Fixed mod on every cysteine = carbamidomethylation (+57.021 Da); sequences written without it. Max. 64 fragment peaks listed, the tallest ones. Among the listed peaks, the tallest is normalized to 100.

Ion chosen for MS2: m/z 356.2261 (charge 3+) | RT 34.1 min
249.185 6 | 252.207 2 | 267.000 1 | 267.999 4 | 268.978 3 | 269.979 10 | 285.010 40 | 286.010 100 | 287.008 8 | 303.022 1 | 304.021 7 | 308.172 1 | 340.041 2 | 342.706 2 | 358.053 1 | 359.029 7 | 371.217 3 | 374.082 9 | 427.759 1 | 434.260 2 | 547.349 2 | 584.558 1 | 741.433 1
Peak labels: y5(2+) 342.71, y6(2+) 371.22, y7(2+) 427.76, y3 434.26, y4 547.35, y6 741.43
Peptide: VLIGHISK[Lactyl]K
Reliability: 35%

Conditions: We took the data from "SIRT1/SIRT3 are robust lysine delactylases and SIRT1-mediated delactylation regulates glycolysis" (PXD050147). Sample organism: Homo sapiens. Recorded for this sample: strain: HepG2; material: cells; health: hepatoblastoma; genotype: SIRT1 knockout; extract: lysine lactylation peptide enrichment (pan anti-Kla). Peptides were generated by digestion with trypsin. Instrument: Q Exactive HF (fragmentation by HCD).